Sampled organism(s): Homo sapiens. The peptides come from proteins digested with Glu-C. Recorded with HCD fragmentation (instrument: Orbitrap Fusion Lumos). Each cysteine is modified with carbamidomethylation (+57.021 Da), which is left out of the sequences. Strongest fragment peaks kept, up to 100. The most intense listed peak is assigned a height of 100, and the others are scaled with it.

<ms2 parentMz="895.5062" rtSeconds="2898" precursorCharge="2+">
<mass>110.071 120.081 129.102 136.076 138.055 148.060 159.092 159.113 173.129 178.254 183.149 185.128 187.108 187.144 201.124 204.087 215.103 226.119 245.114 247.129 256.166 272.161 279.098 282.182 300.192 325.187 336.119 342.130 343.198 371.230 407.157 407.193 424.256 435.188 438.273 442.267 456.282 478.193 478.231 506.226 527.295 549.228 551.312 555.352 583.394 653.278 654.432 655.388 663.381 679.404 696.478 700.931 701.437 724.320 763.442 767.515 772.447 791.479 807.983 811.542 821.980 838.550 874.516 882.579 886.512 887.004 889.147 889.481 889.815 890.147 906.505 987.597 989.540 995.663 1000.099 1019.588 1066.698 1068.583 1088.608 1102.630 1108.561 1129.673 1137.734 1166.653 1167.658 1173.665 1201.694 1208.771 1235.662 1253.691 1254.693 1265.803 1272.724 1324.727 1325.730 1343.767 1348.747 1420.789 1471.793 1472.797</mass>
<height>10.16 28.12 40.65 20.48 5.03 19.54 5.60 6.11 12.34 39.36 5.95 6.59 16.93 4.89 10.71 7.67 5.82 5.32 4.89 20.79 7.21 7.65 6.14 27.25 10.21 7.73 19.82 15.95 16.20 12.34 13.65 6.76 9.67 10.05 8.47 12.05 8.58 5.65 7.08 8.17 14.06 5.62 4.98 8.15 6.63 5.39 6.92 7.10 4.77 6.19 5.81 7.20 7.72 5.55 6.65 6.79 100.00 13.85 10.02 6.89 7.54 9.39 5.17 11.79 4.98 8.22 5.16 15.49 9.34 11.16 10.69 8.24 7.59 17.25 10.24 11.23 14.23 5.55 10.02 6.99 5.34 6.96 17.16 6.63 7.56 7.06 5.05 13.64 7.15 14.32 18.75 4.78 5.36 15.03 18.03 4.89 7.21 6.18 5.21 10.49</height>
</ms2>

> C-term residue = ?
It is glutamate (E).

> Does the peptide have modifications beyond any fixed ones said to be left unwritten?
Nope.

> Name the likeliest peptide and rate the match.
VSLAALKKALAAAGYDVE
Reliability: 99%
Could also be: none

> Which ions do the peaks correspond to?
772.447 -> b16++, 282.182 -> b3-H2O+, 247.129 -> y2+, 136.076 -> imm. Y, 336.119 -> int GYD, 148.060 -> y1+, 995.663 -> b10+, 1137.734 -> b12+, 187.108 -> b2+, 343.198 -> int SLAA, 1066.698 -> b11+, 407.157 -> int AGYD, 1208.771 -> b13+, 371.230 -> b4+, 442.267 -> b5+, 882.579 -> b9+, 300.192 -> b3+, 435.188 -> int GYDV, 424.256 -> b5-H2O+, 555.352 -> b6+, 272.161 -> int SLA, 821.980 -> b17++, 256.166 -> int LAA, 1348.747 -> y13+, 1235.662 -> y12+, 811.542 -> b8+, 763.442 -> b16-H2O++, 159.113 -> a2+, 724.320 -> y7+, 653.278 -> y6+, 1265.803 -> b14+

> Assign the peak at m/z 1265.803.
The ion b14+ accounts for m/z 1265.803: the first 14 residues (VSLAALKKALAAAG), charge 1+.

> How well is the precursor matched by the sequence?
Theoretical m/z = 895.5066, thus error = -0.4 ppm.

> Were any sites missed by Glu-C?
It has none.

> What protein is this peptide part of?
Histone H1.4 (H1-4, P10412), residues 57 to 74 (other genes whose proteins hold it: 3).